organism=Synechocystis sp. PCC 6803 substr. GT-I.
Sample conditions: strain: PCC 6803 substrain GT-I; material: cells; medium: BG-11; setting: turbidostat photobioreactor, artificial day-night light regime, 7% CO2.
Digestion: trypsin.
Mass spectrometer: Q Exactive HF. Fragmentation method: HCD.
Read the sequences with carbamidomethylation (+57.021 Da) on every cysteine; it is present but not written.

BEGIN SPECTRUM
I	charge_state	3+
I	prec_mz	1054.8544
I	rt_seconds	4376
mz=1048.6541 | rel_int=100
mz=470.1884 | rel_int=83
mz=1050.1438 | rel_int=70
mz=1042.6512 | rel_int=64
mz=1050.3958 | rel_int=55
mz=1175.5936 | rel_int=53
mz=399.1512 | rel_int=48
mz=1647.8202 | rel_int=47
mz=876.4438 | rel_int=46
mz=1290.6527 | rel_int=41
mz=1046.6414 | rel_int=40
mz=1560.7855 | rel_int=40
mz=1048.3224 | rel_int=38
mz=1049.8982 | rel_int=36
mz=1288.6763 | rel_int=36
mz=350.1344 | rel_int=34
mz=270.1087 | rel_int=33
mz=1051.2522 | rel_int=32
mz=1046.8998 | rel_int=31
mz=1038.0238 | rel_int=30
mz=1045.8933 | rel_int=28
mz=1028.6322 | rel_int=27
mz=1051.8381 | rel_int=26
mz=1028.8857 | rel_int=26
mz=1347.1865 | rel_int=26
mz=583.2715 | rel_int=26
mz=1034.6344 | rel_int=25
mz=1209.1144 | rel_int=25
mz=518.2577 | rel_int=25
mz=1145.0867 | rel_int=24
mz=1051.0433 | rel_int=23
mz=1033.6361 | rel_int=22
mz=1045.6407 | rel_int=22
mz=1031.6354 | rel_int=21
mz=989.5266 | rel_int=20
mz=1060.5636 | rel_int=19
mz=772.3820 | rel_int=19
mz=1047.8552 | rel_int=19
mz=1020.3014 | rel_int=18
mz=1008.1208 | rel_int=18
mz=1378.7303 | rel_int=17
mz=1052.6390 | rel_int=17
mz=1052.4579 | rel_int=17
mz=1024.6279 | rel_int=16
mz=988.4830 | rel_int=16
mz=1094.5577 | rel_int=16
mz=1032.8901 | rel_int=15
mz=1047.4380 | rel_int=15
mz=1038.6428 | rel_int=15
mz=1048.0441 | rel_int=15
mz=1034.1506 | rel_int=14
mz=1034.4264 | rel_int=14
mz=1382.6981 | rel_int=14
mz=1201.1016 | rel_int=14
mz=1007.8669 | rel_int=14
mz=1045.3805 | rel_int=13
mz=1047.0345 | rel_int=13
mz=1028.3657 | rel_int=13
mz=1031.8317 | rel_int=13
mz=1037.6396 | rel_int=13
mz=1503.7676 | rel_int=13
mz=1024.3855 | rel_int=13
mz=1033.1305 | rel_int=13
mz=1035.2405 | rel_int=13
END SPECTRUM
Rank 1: [+26.0157]-DGAEALYQTIVTAMQGDRPQVLELTCEK
Confidence: very weak
Alternative assignments: -
Neutral mass: 3161.541 Da
Fragment matches: 270.1087: b3, 399.1512: b4, 470.1884: b5, 583.2715: b6, 988.4830: y17++, 1038.0238: y18++, 1094.5577: y19++, 1145.0867: y20++, 1209.1144: y21++, 1290.6527: y22++, 1347.1865: y23++, 1382.6981: y24++